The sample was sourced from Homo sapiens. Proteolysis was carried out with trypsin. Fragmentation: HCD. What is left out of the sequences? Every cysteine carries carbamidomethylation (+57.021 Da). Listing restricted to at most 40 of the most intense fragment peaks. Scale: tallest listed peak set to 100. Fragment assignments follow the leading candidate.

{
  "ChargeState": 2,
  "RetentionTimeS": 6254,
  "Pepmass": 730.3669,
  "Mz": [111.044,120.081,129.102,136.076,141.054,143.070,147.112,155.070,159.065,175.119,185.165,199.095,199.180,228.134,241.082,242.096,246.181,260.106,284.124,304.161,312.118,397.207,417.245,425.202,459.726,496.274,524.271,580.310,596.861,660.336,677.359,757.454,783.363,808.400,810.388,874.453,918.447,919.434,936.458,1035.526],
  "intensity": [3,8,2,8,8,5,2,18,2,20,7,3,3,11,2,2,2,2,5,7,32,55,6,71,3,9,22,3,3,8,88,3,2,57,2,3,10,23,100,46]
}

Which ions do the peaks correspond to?
| m/z | ion |
|---|---|
| 175.119 | y1 |
| 304.161 | y2 |
| 417.245 | y3 |
| 580.310 | y4 |
| 677.359 | y5 |
| 808.400 | y6 |
| 936.458 | y7 |
| 1035.526 | y8 |
| 241.082 | b2 |
| 312.118 | b3 |
| 425.202 | b4 |
| 524.271 | b5 |
| 783.363 | b7 |
| 660.336 | y5-NH3 |
| 918.447 | y7-H2O |
| 919.434 | y7-NH3 |
| 459.726 | y7-H2O++ |
| 284.124 | a3 |
| 397.207 | a4 |
| 496.274 | a5 |
| 228.134 | int. VQ |
| 260.106 | int. QM |
| 136.076 | Y immonium |

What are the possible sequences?
[Gln->pyro-Glu]-QEALVQMPYLER
Probability correct: 99%
Could also be: none